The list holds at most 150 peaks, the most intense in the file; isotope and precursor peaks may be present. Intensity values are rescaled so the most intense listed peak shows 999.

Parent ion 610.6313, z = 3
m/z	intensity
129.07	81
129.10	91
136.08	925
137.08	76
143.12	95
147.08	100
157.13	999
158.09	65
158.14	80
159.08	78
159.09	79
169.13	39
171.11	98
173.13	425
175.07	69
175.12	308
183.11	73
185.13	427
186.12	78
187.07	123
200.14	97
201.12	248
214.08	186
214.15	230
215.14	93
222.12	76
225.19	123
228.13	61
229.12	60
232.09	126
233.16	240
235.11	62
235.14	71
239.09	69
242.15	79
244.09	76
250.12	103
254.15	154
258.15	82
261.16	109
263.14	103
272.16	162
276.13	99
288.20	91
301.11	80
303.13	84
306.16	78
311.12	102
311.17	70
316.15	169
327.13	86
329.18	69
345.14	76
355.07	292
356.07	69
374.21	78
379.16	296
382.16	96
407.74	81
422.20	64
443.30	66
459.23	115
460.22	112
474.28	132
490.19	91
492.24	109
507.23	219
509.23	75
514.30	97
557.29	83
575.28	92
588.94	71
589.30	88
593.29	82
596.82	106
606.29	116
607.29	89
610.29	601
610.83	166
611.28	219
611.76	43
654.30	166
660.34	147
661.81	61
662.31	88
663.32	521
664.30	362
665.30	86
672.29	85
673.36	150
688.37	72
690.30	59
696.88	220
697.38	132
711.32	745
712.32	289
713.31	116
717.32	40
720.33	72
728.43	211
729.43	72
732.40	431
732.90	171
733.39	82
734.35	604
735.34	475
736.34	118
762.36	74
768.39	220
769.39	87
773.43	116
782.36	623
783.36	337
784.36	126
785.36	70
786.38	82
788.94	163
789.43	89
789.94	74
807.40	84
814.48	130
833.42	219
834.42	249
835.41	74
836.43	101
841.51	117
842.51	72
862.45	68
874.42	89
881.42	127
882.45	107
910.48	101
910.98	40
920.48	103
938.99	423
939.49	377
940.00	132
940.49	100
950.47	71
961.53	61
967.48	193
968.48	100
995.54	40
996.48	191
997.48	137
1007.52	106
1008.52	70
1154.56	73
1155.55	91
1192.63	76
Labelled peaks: 175.12 = y1 +R; 306.16 = y2 +M; 507.23 = y4 +SN; 654.30 = y5 +F; 711.32 = y6 +G; 782.36 = y7 +A; 881.42 = y8 +V; 185.13 = b2 +AL; 272.16 = b3 +S; 557.29 = b5 +ID[Carbamidomethyl]; 786.38 = b8 +AGT; 158.09 = y1-17; 254.15 = b3-18; 768.39 = b8-18; 157.13 = a2; 228.13 = internal VAG; 276.13 = internal AGF; 301.11 = internal D[Carbamidomethyl]AG; 136.08 = Y immonium; 137.08 = Y immonium isotope; 158.14 = a2 isotope; 712.32 = y6 isotope; 769.39 = b8-18 isotope; 783.36 = y7 isotope; 784.36 = y7 2nd isotope; 785.36 = y7 3rd isotope
Proposed sequence: ALSID[Carbamidomethyl]AGTYVAGFSNMR
Confidence: low, 55%
Other contenders: anything else [low, 45%]
Precursor neutral mass: 1828.872 Da

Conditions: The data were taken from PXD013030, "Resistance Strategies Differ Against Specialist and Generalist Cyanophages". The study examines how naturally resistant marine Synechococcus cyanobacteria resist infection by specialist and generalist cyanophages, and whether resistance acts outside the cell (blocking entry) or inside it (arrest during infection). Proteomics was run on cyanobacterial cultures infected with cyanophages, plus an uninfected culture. Digestion protease: trypsin. Setup: Q Exactive, HCD.